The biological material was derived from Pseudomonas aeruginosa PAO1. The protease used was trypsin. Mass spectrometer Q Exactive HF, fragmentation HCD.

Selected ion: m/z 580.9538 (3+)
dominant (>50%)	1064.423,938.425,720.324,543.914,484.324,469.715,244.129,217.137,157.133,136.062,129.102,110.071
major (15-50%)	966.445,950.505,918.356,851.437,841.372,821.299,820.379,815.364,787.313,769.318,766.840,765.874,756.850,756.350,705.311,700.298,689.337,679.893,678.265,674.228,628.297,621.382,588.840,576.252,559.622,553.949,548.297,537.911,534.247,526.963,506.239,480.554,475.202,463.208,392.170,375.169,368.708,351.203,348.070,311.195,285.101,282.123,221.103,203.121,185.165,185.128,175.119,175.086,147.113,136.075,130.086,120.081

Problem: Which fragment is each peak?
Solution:
484.324 → y4
110.071 → immonium H
548.297 → precursor-H3PO4^3+
285.101 → b2
559.622 → precursor-CH4SO^3+
221.103 → b2-CH4SO
679.893 → y12-H3PO4^2+
175.119 → y1
851.437 → y7
311.195 → y5^2+
950.505 → y8
368.708 → y6^2+
588.840 → y10^2+
621.382 → y5
678.265 → b5

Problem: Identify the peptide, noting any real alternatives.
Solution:
1) M[Oxidation]HT[Phospho]VLIVDDHPVIR (confidence 98%)

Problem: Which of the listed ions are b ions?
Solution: b2 and b5.

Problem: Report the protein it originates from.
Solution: Two-component response regulator RocA1 (rocA1, Q9HX68), residues 1 to 14.

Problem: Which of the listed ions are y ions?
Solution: y1, y4, y5, y6, y7, y8 and y10.